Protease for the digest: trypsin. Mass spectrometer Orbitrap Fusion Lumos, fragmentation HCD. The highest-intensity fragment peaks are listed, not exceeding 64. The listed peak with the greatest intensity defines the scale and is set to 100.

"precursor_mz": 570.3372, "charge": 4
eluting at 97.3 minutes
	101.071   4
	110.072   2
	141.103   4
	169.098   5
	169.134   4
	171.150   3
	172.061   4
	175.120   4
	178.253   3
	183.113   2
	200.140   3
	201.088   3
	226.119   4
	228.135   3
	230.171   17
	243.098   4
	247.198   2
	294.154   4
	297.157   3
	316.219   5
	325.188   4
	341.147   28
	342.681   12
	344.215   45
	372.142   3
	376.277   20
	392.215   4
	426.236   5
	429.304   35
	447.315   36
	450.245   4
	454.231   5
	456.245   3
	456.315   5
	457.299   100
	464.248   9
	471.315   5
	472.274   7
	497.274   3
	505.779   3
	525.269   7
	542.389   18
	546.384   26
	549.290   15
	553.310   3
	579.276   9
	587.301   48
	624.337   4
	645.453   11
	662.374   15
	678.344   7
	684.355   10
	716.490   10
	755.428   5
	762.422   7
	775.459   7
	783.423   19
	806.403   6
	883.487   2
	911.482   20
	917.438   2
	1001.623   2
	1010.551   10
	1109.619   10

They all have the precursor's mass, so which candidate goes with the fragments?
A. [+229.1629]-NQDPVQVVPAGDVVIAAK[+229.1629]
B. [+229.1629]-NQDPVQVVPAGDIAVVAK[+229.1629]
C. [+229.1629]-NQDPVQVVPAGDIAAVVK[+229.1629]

It is B, [+229.1629]-NQDPVQVVPAGDIAVVAK[+229.1629].

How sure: very strong, 99%
Peak assignments:
Q immonium	101.071
internal PA-CO	141.103
internal PA	169.098
internal VQ-CO	200.140
internal PAG	226.119
internal VQ	228.135
whole tag	230.171
a1	316.219
internal PVQ	325.188
internal QDP	341.147
b1	344.215
y1	376.277
y2-H2O	429.304
y2	447.315
internal PAGDI	454.231
b2	472.274
internal PAGDIA	525.269
y3	546.384
b3	587.301
y4	645.453
b4	684.355
y5	716.490
a5	755.428
b5	783.423
a6	883.487
b6	911.482
y8	1001.623
b7	1010.551
b8	1109.619